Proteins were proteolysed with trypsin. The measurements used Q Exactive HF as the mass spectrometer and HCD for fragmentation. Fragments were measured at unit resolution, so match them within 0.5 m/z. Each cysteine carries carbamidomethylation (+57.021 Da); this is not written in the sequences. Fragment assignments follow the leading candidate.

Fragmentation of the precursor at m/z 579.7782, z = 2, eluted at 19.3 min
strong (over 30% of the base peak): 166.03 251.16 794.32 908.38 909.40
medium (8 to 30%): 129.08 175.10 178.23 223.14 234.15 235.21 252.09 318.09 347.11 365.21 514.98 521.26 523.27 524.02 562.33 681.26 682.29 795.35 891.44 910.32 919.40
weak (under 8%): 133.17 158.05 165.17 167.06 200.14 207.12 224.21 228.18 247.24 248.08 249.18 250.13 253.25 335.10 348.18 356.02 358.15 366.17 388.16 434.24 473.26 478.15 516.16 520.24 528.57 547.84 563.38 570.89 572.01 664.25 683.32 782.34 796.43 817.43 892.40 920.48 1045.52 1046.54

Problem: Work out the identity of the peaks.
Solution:
158.05	y1-NH3
175.10	y1
223.14	a2
234.15	b2-NH3
251.16	b2
318.09	y2-NH3
335.10	y2
347.11	b3-H2O
365.21	b3
366.17	b3 iso1
434.24	y3
478.15	b4
521.26	y4
523.27	y8^2
570.89	prec-H2O^2
664.25	y5-NH3
681.26	y5
682.29	y5 iso1
794.32	y6
795.35	y6 iso1
891.44	y7-NH3
892.40	y7-NH3 iso1
908.38	y7
909.40	y7 iso1
1045.52	y8

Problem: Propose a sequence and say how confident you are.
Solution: IHNICSVCR
Certainty: near certain, 99%